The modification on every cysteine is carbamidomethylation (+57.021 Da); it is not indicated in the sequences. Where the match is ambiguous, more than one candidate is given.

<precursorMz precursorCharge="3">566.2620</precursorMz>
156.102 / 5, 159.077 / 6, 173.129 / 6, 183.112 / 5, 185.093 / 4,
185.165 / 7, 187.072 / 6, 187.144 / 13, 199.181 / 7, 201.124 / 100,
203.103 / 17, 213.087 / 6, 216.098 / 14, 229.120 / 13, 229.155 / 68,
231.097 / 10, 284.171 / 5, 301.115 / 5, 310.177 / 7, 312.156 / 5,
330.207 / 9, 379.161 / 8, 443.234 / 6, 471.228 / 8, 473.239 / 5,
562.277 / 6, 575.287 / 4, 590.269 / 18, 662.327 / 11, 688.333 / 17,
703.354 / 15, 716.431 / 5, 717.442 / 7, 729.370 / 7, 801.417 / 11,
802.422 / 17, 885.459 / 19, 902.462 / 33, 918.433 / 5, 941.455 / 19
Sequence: TETNYFPDSMNLHK - fairly high, 90%
PTMs: none
Error: +4.7 ppm
Share of listed intensity explained: 13%
Bonds covered: 4 of 13
Measured neutral mass: 1695.764 Da
Annotation:
a2: 203.103
b2-H2O: 213.087
b2: 231.097
y2: 284.171
y8²⁺: 471.228
y6: 729.370
y8: 941.455

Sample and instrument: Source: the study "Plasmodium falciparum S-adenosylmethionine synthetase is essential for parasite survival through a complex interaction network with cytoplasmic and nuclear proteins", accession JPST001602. Sample details: organism: Plasmodium falciparum; strain: NF54; extract: streptavidin pull-down of biotinylated proteins; method: nanoLC-MS/MS Orbitrap Exploris 480 DDA positive mode. The digest was prepared with trypsin. Fragment ions were generated by HCD.